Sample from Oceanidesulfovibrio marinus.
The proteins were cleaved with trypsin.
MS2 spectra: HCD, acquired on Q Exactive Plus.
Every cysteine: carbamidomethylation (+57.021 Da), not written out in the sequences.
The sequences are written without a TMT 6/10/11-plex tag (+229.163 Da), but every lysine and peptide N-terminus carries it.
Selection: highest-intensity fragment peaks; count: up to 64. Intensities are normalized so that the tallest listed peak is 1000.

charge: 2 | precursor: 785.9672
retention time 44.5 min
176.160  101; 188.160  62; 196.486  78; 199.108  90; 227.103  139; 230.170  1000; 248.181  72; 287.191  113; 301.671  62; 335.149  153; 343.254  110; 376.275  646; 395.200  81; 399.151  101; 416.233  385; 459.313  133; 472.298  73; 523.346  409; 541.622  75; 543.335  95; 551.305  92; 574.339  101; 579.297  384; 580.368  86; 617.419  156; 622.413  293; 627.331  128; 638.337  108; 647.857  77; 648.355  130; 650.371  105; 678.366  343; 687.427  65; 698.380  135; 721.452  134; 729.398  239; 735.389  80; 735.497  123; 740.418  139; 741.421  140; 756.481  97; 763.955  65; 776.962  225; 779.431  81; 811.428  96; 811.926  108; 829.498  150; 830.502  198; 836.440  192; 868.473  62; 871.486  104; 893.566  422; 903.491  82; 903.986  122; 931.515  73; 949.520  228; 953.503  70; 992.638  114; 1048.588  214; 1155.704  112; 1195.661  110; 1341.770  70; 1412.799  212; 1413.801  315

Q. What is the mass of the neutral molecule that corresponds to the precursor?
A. Mass (neutral) 1569.920 Da, computed as (m/z − 1.00728) × 2.

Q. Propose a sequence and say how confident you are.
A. GEYVGTIVFK
Conf.: 99%

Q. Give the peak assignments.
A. 376.275 y1, 523.346 y2, 622.413 y3, 735.497 y4, 893.566 y6, 992.638 y7, 1155.704 y8, 287.191 b1, 416.233 b2, 579.297 b3, 678.366 b4, 735.389 b5, 836.440 b6, 949.520 b7, 1048.588 b8, 1195.661 b9, 931.515 b7-H2O, 551.305 a3, 650.371 a4, 776.962 precursor-H2O++, 230.170 intact tag

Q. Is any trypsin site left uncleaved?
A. None present.